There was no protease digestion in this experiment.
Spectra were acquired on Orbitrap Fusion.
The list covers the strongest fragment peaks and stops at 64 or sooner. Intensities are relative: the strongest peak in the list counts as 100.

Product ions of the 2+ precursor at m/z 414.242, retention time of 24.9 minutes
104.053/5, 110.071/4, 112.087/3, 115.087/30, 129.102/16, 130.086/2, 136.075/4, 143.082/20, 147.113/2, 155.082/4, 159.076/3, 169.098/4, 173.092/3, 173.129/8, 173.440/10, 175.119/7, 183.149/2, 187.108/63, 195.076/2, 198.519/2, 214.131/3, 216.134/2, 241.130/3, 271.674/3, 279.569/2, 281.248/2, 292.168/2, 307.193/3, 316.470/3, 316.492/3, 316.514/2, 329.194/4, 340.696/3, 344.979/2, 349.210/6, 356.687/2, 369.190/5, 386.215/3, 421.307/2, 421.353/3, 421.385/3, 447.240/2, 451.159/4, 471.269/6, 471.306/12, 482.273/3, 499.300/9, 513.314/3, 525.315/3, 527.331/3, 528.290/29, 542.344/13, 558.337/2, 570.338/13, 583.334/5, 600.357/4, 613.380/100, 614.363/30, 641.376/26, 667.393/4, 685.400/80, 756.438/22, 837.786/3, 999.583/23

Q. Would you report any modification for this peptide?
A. No, none to report.

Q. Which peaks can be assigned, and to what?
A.
187.108 y2 +PA
513.314 y5 +RGL
614.363 y6 +T
685.400 y7 +A
756.438 y8 +A
143.082 b2 +AA
471.269 b5 +ATR
528.290 b6 +G
641.376 b7 +L
169.098 y2-18
667.393 y7-18
115.087 a2
613.380 a7
155.082 int AT-18
173.092 int AT
214.131 int RG
329.194 int ATR
386.215 int ATRG
112.087 immonium R-17

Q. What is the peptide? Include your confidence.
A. AAATRGLPA
Chance of being right: 99%

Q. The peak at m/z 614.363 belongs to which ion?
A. What appears at m/z 614.363 is y6, namely the last 6 residues (TRGLPA), charge 1+.